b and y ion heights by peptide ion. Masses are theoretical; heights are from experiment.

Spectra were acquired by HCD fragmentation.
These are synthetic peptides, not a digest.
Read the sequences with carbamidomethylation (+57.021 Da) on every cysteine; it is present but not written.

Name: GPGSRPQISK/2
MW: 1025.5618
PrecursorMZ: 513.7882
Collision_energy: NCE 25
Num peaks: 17
147.113 47 y1
155.081 14 b2
212.103 5 b3
234.145 84 y2
340.677 10 b7(2+)
347.229 15 y3
397.219 19 b8(2+)
436.751 4 y8(2+)
440.735 33 b9(2+)
455.236 26 b5
485.277 27 y9(2+)
572.340 22 y5
680.347 35 b7
793.432 100 b8
815.473 4 y7
872.495 27 y8
880.464 80 b9

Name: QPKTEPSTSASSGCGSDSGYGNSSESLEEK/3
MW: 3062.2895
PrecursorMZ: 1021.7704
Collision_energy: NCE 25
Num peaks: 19
276.155 7 y2
405.198 6 y3
514.256 4 b10(2+)
605.314 6 y5
734.357 3 y6
821.389 7 y7
908.421 8 y8
956.468 4 b9
975.387 5 y19(2+)
1018.903 3 y20(2+)
1022.464 100 y9
1079.485 23 y10
1114.537 4 b11
1240.504 6 y25(2+)
1242.548 7 y11
1299.570 7 y12
1386.602 9 y13
1501.629 6 y14
1645.682 6 y16

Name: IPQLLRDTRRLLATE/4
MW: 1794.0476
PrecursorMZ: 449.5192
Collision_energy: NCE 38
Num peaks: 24
148.060 10 y1
211.144 1 b2
249.108 9 y2
320.145 1 y3
339.203 4 b3
417.254 1 b10(3+)
429.761 1 y7(2+)
433.229 1 y4
452.287 1 b4
454.949 1 b11(3+)
480.285 100 y8(2+)
486.291 2 y12(3+)
528.978 4 y13(3+)
537.799 1 y9(2+)
547.327 1 b9(2+)
561.328 21 y14(3+)
672.391 1 y11(2+)
681.920 1 b11(2+)
702.414 2 y6
728.933 1 y12(2+)
792.963 1 y13(2+)
841.489 1 y14(2+)
959.563 1 y8
1074.590 1 y9

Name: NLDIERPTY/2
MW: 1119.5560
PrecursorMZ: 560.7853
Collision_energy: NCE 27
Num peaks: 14
182.081 17 y1
228.134 26 b2
343.161 12 b3
380.182 4 y3
389.708 1 y6(2+)
456.245 2 b4
470.248 1 b8(2+)
503.764 1 y8(2+)
536.283 7 y4
665.325 26 y5
741.389 3 b6
778.409 25 y6
893.436 100 y7
1006.520 2 y8

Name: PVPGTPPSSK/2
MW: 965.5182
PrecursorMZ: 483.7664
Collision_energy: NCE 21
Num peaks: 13
147.113 1 y1
197.128 36 b2
294.181 1 b3
351.203 1 b4
385.706 100 y8(2+)
418.230 1 y4
435.240 2 y9(2+)
452.250 1 b5
515.282 2 y5
616.330 1 y6
673.352 1 y7
770.404 71 y8
869.473 1 y9